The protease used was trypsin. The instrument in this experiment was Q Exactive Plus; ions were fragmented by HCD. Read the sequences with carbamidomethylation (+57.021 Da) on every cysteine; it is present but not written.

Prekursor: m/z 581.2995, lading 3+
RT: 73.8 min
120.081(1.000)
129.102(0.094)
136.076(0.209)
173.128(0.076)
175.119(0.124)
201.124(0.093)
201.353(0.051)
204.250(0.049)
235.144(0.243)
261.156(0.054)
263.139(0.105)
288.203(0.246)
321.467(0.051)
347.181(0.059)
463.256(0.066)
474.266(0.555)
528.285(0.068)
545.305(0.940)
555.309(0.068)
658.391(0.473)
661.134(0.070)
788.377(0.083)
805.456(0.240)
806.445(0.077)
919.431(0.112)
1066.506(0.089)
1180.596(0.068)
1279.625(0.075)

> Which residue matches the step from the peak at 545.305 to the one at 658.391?
That is a gap of 113.086, so it matches leucine or isoleucine (L/I) (residue mass 113.084).

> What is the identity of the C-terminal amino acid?
Arginine [R].

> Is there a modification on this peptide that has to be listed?
No, nothing to report.

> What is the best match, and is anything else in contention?
VYTVVDEMFLAGEIR
Chance of being right: 99%

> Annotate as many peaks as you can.
ion	m/z
immonium F	120.08
immonium Y	136.08
int(TV-28)	173.13
y1	175.12
int(TV)	201.12
a2	235.14
b2	263.14
y2	288.20
b4	463.26
y4	474.27
y5-17	528.29
y5	545.31
y6	658.39
b7-18	788.38
y7	805.46
b8-18	919.43
y11	1279.63

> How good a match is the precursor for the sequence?
That is an error of +0.6 ppm, since the calculated m/z is 581.2992.

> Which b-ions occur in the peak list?
b2 and b4.

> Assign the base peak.
The m/z 120.081 peak is immonium F, meaning the immonium ion of phenylalanine.

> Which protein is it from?
AP-2 complex subunit sigma (AP2S1, P53680), residues 110 to 124.